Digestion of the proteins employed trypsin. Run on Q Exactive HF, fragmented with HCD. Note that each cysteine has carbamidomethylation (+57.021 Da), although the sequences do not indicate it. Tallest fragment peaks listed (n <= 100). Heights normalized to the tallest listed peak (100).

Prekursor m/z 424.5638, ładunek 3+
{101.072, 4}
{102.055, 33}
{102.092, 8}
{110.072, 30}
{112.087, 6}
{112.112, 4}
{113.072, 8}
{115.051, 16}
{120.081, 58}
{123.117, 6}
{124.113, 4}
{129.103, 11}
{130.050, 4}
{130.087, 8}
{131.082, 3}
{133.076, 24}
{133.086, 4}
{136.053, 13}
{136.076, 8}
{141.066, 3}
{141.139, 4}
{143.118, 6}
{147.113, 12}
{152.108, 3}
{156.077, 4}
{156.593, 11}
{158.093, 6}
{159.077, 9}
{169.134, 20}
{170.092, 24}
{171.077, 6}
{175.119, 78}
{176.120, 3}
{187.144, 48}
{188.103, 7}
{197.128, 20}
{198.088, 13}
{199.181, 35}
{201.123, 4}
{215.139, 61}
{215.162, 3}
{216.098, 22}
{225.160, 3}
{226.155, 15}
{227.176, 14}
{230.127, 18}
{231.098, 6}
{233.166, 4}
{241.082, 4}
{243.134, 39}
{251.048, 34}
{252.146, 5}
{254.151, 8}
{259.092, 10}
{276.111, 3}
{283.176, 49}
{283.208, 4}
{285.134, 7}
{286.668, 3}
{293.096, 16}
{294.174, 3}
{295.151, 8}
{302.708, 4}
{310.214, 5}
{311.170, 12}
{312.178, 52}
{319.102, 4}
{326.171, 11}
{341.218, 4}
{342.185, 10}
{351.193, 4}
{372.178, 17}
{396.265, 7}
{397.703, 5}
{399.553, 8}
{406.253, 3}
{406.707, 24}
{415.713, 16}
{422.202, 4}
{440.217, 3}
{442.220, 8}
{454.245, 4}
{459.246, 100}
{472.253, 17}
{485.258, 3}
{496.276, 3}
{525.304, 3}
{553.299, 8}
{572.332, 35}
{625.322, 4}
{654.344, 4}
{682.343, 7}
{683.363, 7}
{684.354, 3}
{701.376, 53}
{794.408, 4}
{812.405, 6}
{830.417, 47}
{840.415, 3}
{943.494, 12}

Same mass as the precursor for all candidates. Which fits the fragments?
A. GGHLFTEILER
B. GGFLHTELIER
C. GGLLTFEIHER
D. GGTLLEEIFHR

Option D: GGTLLEEIFHR. b and y ions matched in the spectrum: 3 for A, 2 for B, 5 for C and 15 for D.

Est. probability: 99%
Fragment matches: y1 175.119, y2 312.178, y2^2 156.593, y3 459.246, y3^2 230.127, y4 572.332, y4^2 286.668, y5 701.376, y5^2 351.193, y6 830.417, y6^2 415.713, y7 943.494, y7^2 472.253, b2 115.051, b3 216.098, y1-17 158.093, y2-17 295.151, y3-17 442.220, y5-18 683.363, y5-17 684.354, y5-18^2 342.185, y6-18 812.405, y6-18^2 406.707, b3-18 198.088, b4-18 311.170, b6-18 553.299, b7-18 682.343, a3 188.103, internal GT-28 131.082, internal GT-18 141.066, internal GT 159.077, internal TL-28 187.144, internal TL-18 197.128, internal LL-28 199.181, internal TL 215.139, internal LL 227.176, internal EE-28 231.098, internal EE-18 241.082, internal LE 243.134, internal EE 259.092, internal FH 285.134, internal LEE 372.178, internal LLEE 485.258, E immonium 102.055, H immonium 110.072, R-17 immonium 112.087, F immonium 120.081, y1 13C 176.120